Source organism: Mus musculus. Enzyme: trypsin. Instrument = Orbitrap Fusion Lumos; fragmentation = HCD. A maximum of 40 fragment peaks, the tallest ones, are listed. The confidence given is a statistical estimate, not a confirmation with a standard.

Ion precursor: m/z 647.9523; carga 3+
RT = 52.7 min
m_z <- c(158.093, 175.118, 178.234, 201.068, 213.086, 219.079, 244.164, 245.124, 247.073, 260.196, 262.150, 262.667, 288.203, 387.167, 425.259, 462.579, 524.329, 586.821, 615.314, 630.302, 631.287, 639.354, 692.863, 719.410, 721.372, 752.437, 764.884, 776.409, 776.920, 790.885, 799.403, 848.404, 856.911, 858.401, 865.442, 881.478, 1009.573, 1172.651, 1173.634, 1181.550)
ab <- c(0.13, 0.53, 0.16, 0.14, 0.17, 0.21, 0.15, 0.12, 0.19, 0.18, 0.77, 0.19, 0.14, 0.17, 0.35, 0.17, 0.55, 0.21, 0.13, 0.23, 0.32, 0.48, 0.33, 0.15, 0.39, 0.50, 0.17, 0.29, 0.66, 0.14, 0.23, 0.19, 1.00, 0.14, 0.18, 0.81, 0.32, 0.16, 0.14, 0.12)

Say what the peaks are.
* 175.12 = y1 +R
* 288.20 = y2 +L
* 425.26 = y3 +H
* 524.33 = y4 +V
* 262.67 = y4++
* 639.35 = y5 +D
* 752.44 = y6 +L
* 881.48 = y7 +E
* 1009.57 = y8 +K
* 586.82 = y9++ +Y
* 692.86 = y11++ +PD
* 721.37 = y12++ +G
* 764.88 = y13++ +S
* 247.07 = b2 +MD
* 158.09 = y1-NH3
* 799.40 = y14-H3PO4++
* 856.91 = y15-H3PO4++
* 219.08 = a2
* 213.09 = PD internal

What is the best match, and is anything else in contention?
MDS[Phospho]SGPDYKELDVHLR [fairly high]; or MDSS[Phospho]GPDYKELDVHLR [very low]
The site of the modification is ambiguous.

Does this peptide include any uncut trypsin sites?
Count: 1. Location: after K9.

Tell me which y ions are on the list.
y1, y2, y3, y4, y5, y6, y7, y8, y9, y11, y12 and y13.

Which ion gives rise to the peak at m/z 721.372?
For m/z 721.372, the assignment is y12++: the last 12 residues (GPDYKELDVHLR), charge 2+.